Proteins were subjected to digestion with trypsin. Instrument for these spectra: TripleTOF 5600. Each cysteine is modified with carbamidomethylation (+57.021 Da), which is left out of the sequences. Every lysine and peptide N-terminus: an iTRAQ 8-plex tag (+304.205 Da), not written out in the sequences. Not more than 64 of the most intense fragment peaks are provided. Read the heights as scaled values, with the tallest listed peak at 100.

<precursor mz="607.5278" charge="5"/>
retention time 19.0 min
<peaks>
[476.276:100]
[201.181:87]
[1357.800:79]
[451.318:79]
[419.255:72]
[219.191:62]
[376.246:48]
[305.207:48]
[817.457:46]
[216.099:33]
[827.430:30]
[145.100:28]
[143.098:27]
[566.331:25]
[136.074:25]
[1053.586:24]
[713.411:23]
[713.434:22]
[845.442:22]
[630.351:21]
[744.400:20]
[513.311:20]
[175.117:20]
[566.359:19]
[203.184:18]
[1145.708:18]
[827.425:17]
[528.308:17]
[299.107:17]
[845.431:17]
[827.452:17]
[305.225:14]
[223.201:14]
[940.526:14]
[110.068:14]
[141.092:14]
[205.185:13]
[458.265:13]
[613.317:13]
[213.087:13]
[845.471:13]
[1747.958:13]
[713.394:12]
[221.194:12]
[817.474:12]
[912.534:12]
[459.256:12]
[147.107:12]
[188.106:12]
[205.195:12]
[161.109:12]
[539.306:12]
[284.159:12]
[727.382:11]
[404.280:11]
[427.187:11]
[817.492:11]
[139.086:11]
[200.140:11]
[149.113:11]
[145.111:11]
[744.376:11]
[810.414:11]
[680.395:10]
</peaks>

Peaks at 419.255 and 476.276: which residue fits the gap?
The distance between the peaks is 57.021, which fits the residue mass of glycine (G), 57.021.

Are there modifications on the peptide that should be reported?
None.

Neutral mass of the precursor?
By the relation M = (m/z − 1.00728) × 5, M is 3032.603 Da.

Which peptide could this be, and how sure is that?
NGPGNTLTNLDSSTPDKFDK, probability 0.99

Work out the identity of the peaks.
419.255 b1+ | 451.318 y1+ | 458.265 b2-H2O+ | 459.256 b2-NH3+ | 476.276 b2+ | 613.317 b4-NH3+ | 630.351 b4+ | 713.411 y3+ | 744.400 b5+ | 827.430 b6-H2O+ | 845.442 b6+ | 940.526 b7-H2O+ | 1145.708 y4+ | 1357.800 y6+ | 1747.958 y10+